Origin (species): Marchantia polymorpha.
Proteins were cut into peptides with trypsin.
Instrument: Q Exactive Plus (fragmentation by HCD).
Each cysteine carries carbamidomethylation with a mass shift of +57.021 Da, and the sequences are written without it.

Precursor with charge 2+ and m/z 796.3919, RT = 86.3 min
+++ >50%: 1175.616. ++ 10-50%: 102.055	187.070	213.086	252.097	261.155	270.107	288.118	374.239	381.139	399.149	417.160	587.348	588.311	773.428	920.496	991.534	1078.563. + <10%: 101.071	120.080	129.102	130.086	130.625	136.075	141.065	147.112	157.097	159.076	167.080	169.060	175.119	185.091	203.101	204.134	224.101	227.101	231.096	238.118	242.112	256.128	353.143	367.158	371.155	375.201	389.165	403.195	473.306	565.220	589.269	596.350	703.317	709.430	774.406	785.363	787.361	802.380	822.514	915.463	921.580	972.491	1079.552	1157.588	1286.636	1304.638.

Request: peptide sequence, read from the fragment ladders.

The neutral mass is 1590.769 Da for the 2+ precursor at m/z 796.3919.

Beginning at water plus a proton (19.018), read the y ions from the C-terminus:
y1 147.112: +128.094 = K
y2 204.134: +57.022 = G
y3 261.155: +57.021 = G
y4 374.239: +113.084 = L/I
y5 473.306: +99.067 = V
y6 587.348: +114.042 = N
y7 773.428: +186.080 = W
y8 920.496: +147.068 = F
y9 991.534: +71.038 = A
y10 1078.563: +87.029 = S
y11 1175.616: +97.053 = P
MH+ minus the last y ion: 416.16 = a stretch of undetermined residues

For the b series, read from the N-terminus and start from a proton (1.007):
b(n) 187.070: +186.063 = perhaps W, or A + D, or E + G (order unknown)
b(n) 288.118: +101.048 = T
b(n) 417.160: +129.042 = E

Combined: {186.063}TEPSAFWNVLGGK. These steps give only the mass of each gap. Any L could be I.

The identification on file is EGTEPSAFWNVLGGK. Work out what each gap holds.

Gap 186.063 -> EG (186.064)
Its calculated mass is 1590.768 Da, and the precursor gives 1590.769.

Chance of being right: 0.99
Matched peaks:
m/z 102.06: a1
m/z 120.08: Imm-F
m/z 129.10: y1-H2O
m/z 130.09: y1-NH3
m/z 147.11: y1
m/z 157.10: internal-PS-CO
m/z 159.08: a2
m/z 167.08: internal-PS-H2O
m/z 169.06: b2-H2O
m/z 185.09: internal-PS
m/z 187.07: b2
m/z 203.10: internal-TE-CO
m/z 204.13: y2
m/z 213.09: internal-TE-H2O
m/z 227.10: internal-EP
m/z 231.10: internal-TE
m/z 238.12: internal-PSA-H2O
m/z 256.13: internal-PSA
m/z 261.16: y3
m/z 270.11: b3-H2O
m/z 288.12: b3
m/z 374.24: y4
m/z 389.17: a4
m/z 399.15: b4-H2O
m/z 403.20: internal-PSAF
m/z 417.16: b4
m/z 473.31: y5
m/z 587.35: y6
m/z 588.31: y11++
m/z 703.32: internal-PSAFWN
m/z 773.43: y7
m/z 920.50: y8
m/z 991.53: y9
m/z 1078.56: y10
m/z 1175.62: y11
m/z 1286.64: y12-H2O
Looks chimeric with: ALEGADIVIIPAGVPR/2 at m/z 795.96, with y1 175.12, y6 596.35, y7 709.43, y8 822.51, y9 921.58